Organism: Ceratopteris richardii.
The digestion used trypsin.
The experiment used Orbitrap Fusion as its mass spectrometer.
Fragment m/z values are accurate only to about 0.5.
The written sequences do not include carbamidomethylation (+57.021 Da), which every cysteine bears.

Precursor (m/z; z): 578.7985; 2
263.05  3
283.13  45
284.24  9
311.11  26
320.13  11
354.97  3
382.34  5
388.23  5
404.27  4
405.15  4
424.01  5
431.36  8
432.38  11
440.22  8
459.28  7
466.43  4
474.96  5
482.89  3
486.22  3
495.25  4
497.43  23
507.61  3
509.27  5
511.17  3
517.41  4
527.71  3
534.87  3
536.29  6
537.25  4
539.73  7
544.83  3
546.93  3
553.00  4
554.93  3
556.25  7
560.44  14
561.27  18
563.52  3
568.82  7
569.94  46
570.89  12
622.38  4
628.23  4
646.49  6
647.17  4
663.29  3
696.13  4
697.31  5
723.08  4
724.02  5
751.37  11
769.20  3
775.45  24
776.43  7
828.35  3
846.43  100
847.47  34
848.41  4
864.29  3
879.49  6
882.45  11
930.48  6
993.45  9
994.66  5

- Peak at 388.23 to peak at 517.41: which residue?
  Observed difference: 129.18. Matching residue: glutamate (E). Residue mass: 129.04.

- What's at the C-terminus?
  It is lysine (K).

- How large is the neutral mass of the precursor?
  Result 1155.582 Da; calc: (m/z − 1.00728) × 2.

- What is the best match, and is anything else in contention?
  * YFAEEELKK - 99%

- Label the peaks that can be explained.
  - a_2+, 283.13
- b_2+, 311.11
- y_3+, 388.23
- y_8++, 497.43
- b_4+, 511.17
- y_4+, 517.41
- precursor-H2O++, 569.94
- b_6-H2O+, 751.37
- b_6+, 769.20
- y_6+, 775.45
- y_6+ isotope, 776.43
- y_7-H2O+, 828.35
- y_7+, 846.43
- y_7+ isotope, 847.47
- b_7-H2O+, 864.29
- b_7+, 882.45
- y_8+ or b_8-NH3+, 993.45

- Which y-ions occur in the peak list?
  y3, y4, y6, y7 and y8.

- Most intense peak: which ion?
  The peak at m/z 846.43 is y_7+: the last 7 residues (AEEELKK), charge 1+.